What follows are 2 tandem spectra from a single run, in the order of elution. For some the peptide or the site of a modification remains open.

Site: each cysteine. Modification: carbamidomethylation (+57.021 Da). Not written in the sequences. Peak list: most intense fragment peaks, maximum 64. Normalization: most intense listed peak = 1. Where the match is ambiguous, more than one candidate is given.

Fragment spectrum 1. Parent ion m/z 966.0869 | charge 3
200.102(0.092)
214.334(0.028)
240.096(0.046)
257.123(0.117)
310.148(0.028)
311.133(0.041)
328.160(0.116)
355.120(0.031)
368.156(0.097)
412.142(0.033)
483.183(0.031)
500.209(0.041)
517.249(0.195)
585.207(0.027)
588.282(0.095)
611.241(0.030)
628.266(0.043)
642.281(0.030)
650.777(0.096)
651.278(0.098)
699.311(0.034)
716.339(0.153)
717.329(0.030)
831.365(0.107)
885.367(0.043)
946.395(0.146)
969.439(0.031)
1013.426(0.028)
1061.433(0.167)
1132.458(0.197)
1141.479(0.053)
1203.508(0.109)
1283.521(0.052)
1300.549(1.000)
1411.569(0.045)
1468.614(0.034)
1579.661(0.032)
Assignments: no assignments
Suggested sequence: none found

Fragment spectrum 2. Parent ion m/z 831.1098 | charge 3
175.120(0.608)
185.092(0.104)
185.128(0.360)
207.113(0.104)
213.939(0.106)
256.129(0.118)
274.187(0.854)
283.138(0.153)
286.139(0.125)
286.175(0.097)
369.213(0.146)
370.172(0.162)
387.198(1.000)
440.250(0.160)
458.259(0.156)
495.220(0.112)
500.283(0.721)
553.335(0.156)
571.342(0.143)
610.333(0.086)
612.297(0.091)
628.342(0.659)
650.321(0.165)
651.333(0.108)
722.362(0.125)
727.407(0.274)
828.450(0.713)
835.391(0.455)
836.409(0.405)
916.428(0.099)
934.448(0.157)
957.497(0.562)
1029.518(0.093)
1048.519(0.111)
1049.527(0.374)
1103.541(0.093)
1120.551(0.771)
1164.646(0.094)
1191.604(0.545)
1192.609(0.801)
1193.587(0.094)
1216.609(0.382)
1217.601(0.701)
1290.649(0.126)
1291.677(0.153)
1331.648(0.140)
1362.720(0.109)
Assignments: no assignments
Suggested sequence: none found
A peptide near this m/z would explain some peaks: ALTTALVEAGTTAVAYETVQLPDR (3+), giving y1 175.120, b2 185.128, b3 286.175, y3 387.198, b5 458.259, y4 500.283, b6 571.342, y5 628.342, y6 727.407, y8 957.497, y10 1191.604

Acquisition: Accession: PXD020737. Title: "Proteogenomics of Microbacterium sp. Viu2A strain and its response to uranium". Species of origin: Microbacterium sp. Enzyme used for proteolysis: trypsin. The spectra were recorded on Q Exactive HF.